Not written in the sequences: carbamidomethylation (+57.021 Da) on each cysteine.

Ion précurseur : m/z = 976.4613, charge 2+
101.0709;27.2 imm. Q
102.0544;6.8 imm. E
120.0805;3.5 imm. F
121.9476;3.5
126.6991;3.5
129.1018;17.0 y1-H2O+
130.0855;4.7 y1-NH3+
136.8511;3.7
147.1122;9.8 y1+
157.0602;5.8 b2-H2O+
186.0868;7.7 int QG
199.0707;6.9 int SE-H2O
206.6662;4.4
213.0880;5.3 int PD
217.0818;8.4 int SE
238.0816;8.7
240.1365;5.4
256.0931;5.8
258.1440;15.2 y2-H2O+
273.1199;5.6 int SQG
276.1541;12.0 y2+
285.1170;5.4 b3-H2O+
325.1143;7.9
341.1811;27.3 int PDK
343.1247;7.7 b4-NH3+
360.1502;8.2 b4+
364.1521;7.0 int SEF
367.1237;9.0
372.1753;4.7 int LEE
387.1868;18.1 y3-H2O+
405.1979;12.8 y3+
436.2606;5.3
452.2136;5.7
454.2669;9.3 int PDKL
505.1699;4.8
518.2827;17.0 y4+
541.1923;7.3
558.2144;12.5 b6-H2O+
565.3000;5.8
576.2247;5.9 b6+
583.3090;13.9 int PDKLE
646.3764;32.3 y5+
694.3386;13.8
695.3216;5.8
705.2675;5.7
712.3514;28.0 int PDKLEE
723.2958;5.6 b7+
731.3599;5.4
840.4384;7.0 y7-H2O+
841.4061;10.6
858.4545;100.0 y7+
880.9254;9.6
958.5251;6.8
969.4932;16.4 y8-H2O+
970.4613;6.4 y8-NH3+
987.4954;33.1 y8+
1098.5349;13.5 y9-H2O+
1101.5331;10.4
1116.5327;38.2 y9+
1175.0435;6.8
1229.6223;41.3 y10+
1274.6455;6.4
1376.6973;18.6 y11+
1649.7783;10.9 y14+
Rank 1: SSQGSEFLEEPDKLEEK
Certainty: very high
Also possible: -
Mods: none
Precursor error: +1.1 ppm
Share of listed intensity explained: 80%
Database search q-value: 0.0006

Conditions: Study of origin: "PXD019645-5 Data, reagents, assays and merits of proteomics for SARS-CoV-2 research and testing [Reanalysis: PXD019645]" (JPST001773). The protease used was trypsin. The mass spectrometer was Orbitrap Fusion Lumos.